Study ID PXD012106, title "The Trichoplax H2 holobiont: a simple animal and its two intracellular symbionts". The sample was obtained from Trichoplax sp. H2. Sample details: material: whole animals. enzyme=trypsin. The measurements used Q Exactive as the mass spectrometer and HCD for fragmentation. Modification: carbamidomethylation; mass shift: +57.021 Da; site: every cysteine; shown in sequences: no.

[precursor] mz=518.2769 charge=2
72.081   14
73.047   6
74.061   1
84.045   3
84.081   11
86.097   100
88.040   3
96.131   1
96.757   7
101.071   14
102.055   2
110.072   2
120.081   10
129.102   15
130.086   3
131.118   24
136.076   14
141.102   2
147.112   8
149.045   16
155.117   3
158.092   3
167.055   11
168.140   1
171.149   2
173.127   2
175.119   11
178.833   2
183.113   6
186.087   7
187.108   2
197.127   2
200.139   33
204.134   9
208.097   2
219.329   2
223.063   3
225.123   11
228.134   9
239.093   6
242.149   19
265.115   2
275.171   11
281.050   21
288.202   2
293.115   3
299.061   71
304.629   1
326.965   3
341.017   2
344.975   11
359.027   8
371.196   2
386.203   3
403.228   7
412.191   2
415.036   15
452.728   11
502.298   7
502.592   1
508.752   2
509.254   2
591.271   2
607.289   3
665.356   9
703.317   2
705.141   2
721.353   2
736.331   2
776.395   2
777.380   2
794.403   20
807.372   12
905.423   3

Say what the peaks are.
y1+ +K: 147.112
y2+ +G: 204.134
y3+ +A: 275.171
y4+ +Q: 403.228
y5+ +V: 502.298
y6+ +Y: 665.356
y7+ +E: 794.403
b2+ +LQ: 242.149
b3+ +E: 371.196
y1-H2O+: 129.102
y1-NH3+: 130.086
y2-NH3+: 187.108
y4-NH3+: 386.203
y7-H2O+: 776.395
y7-NH3+: 777.380
y8-NH3+: 905.423
y8-H2O++: 452.728
b2-NH3+: 225.123
Imm-V: 72.081
Imm-E-H2O: 84.045
Imm-K-NH3: 84.081
Imm-L/I: 86.097
Imm-Q: 101.071
Imm-E: 102.055
Imm-Y: 136.076

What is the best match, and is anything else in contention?
LQEYVQAGK
How sure: confident, 99%
Close rivals: none close

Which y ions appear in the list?
y1, y2, y3, y4, y5, y6 and y7.

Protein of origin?
UDP-glucose:glycoprotein glucosyltransferase 1 (TRIADDRAFT_52234, B3RM47, Trichoplax adhaerens), residues 642 to 650.